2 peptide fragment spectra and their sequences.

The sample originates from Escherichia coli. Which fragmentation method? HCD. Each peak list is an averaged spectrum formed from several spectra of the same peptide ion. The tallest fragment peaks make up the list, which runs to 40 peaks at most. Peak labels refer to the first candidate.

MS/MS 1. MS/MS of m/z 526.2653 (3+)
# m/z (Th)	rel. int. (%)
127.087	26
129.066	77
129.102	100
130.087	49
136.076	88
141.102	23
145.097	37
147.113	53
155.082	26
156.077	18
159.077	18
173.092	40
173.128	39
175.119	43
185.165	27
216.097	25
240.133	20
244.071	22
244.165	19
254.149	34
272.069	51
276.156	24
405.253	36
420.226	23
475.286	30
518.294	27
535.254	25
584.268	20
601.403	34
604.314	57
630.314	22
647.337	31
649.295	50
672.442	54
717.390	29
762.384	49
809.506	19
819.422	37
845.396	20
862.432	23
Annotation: y1 (147.113); y2 (276.156); y4 (475.286); y5 (604.314); y7 (819.422); b2 (216.097); b9 (845.396); y1-H2O (129.102); y1-NH3 (130.087)
Putative IDs:
1) AT(carb)VTGDGLSQEAKEK - secure, 99%
Protein: Potassium binding protein Kbp (kbp, P0ADE6)
Protein's organism: Escherichia coli
Order taken from the database: A1-T2, V3-L8, A12-K13

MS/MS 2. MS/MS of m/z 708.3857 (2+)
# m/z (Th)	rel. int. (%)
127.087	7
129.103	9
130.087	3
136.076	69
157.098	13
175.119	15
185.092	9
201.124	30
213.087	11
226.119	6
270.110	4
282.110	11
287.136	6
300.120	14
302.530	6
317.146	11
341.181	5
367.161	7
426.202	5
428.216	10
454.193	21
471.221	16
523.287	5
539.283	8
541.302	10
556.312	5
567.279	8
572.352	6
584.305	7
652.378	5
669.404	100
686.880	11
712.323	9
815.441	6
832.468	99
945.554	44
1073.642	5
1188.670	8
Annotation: y1 (175.119); y5 (572.352); y6 (669.404); y7 (832.468); y8 (945.554); b2 (185.092); b3 (300.120); b4 (471.221); b5 (584.305); y6-NH3 (652.378); y7-NH3 (815.441); b3-H2O (282.110); b4-NH3 (454.193); b5-NH3 (567.279); a2 (157.098); a5 (556.312); internal PD (213.087); internal DK(carb) (287.136); imm. Y (136.076)
Putative IDs:
1) SPDK(carb)IYPGQVLR - probable, 95%
Protein: Potassium binding protein Kbp (kbp, P0ADE6)
Protein's organism: Escherichia coli
Order taken from the database: S1-P2, G8-L11